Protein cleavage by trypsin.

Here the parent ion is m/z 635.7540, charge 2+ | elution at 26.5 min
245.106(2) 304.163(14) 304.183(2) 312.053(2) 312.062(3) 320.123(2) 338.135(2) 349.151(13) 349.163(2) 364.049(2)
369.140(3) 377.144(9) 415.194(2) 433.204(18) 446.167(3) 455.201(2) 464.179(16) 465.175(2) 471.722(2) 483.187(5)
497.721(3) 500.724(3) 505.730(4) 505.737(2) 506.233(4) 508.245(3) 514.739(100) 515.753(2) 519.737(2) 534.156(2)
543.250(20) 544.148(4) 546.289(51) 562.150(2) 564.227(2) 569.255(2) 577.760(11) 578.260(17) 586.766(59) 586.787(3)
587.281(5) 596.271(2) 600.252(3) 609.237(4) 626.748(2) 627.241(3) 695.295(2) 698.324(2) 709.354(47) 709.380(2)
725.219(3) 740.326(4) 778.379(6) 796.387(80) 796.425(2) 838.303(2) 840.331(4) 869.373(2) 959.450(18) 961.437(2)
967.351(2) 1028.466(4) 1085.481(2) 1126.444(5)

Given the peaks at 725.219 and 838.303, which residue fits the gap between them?
They sit 113.084 apart, and that matches leucine or isoleucine (L/I) (residue mass 113.084).

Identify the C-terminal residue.
R, that is, arginine.

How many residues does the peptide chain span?
Residue count: 10.

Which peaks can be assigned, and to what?
y2 (304.163), y3 (433.204), y4 (546.289), y5 (709.354), y6 (796.387), y7 (959.450), y8 (1126.444), b3 (312.062), b5 (562.150), b6 (725.219), b7 (838.303), b8 (967.351), y3-H2O (415.194), y6-H2O (778.379), y7-NH3^2+ (471.722), y8-H3PO4 (1028.466), y8-H3PO4^2+ (514.739), y9-H3PO4 (1085.481), y9-H3PO4^2+ (543.250), b4-H3PO4 (377.144), b5-H3PO4 (464.179), b5-H2O (544.148), b7-H3PO4 (740.326), b8-H3PO4 (869.373), p-H3PO4^2+ (586.766), p-H2O^2+ (626.748), p-NH3^2+ (627.241)

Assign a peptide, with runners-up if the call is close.
1) SGS(ph)YSYLEER (0.99)

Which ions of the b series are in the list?
b3, b5, b6, b7 and b8.

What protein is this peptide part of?
Protein phosphatase 1 regulatory subunit 12A (PPP1R12A, O14974), residues 908 to 917.

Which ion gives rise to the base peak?
The peak at m/z 514.739 is assigned to y8-H3PO4^2+, which represents the last 8 residues (SYSYLEER), charge 2+ after loss of phosphoric acid.